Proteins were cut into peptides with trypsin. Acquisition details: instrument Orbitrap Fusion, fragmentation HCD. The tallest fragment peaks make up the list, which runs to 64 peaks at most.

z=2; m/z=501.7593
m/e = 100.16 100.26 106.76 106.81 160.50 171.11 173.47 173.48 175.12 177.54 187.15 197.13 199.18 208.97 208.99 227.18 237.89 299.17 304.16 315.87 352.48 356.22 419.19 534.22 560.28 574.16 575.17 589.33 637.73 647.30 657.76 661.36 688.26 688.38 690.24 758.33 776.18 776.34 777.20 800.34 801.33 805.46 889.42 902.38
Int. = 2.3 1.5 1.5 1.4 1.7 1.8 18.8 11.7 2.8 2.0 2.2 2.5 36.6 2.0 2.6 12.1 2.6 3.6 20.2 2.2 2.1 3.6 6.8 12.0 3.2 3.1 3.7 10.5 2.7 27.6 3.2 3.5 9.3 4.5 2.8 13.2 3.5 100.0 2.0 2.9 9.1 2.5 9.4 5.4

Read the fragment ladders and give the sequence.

The neutral mass is 1001.504 Da for the 2+ precursor at m/z 501.7593.

y ions read from the C-terminal end; the starting point is water plus a proton (19.018):
y1 175.12: +156.10 = R
y2 304.16: +129.04 = E
y3 419.19: +115.03 = D
y4 534.22: +115.03 = D
y5 647.30: +113.08 = L/I
y6 776.34: +129.04 = E
y7 889.42: +113.08 = L/I
Whole peptide (MH+) minus the last y ion: 113.09 = L/I

The b series goes from the N-terminus, and its starting value is a proton (1.007):
b2 227.18: +226.17 = tentatively L/I + L/I
b3 356.22: +129.04 = E

matched_peptide = LIEIDDER; calculated_mass = 1001.503 Da. These steps cannot tell L from I.

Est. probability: 0.99
Marked peaks: 776.34 = y6 | 199.18 = a2 | 647.30 = y5 | 304.16 = y2 | 758.33 = y6-H2O | 227.18 = b2 | 534.22 = y4 | 889.42 = y7 | 419.19 = y3 | 356.22 = b3 | 175.12 = y1